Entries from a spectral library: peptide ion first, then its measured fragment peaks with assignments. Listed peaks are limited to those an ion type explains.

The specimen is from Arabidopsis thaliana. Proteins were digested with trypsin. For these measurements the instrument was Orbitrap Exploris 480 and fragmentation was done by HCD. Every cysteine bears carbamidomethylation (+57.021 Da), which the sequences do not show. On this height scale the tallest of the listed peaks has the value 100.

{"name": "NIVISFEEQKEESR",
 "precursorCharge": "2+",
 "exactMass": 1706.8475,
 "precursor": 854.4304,
 "mz_array": [1480.72, 1381.63, 1268.56, 1181.53, 1034.45, 905.42, 776.39, 740.85, 691.33, 634.78, 520.24, 327.20, 262.15, 228.13, 200.14],
 "intensity_array": [25, 50, 83, 34, 20, 16, 11, 20, 13, 14, 11, 76, 8, 100, 88],
 "ion": ["y12", "y11", "y10", "y9", "y8", "y7", "y6", "y12^2", "y11^2", "y10^2", "y4", "b3", "y2", "b2", "a2"]}
Est. probability: 0.99

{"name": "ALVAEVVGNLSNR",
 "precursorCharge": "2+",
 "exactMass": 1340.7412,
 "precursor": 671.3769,
 "mz_array": [1058.55, 987.50, 858.48, 759.40, 660.33, 484.27, 284.20, 185.13, 175.12, 157.13],
 "intensity_array": [55, 51, 63, 100, 53, 35, 46, 65, 41, 41],
 "ion": ["y10", "y9", "y8", "y7", "y6", "b5", "b3", "b2", "y1", "a2"]}
Est. probability: 0.99

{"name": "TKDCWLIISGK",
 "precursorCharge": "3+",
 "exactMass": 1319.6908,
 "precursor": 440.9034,
 "mz_array": [691.28, 663.28, 630.41, 517.33, 462.14, 404.24, 291.16, 258.14, 204.13, 186.12, 159.09, 147.11, 130.08, 129.10],
 "intensity_array": [14, 7, 11, 48, 12, 62, 100, 8, 36, 11, 32, 26, 14, 50],
 "ion": ["b5", "a5", "y6", "y5", "int. DCW", "y4", "y3", "int. ISG", "y2", "y2-H2O", "immonium W", "y1", "y1-NH3", "y1-H2O"]}
Est. probability: 0.99